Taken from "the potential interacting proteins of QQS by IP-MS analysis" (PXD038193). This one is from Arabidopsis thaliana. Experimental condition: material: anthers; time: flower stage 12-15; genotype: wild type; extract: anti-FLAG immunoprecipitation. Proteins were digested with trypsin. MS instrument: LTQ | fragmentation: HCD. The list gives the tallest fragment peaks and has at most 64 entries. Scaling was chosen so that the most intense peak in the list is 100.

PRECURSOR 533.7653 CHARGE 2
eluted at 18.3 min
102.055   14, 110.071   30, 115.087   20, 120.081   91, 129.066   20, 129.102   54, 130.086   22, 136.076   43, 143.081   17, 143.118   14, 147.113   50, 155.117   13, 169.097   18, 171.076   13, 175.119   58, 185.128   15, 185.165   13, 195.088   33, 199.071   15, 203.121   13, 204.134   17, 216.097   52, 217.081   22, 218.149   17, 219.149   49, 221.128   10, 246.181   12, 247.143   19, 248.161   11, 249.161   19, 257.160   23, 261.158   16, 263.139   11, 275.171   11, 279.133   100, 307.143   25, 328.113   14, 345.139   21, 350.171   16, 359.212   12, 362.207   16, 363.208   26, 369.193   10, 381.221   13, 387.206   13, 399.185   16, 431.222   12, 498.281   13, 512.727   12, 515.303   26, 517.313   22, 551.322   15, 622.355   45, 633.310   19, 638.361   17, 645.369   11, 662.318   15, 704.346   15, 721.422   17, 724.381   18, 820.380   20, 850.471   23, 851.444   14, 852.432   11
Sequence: FVASPMTDAK (prob. 0.99)
PTMs: none
Formula: C47H75N11O15S
Calculated monoisotopic mass: 1065.5165 Da
Precursor mass error: -0.4 ppm
Bonds covered: 5 of 9
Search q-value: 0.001
Order not fixed by the main ion series: F1-V2, A3-S4, P5-M6, T7-D8
Annotation:
120.08,imm(F)
129.10,y1-H2O
147.11,y1
219.15,a2
130.09,y1-NH3
820.38,y8
247.14,b2
633.31,b6
218.15,y2
662.32,y6
387.21,b4-H2O
Further peaks fit a co-eluting peptide: TNEVAGLYAK, charge 2, m/z 533.28; its peaks: b2 216.10, b3 345.14, y5 551.32, y6 622.36, y7 721.42, y8 850.47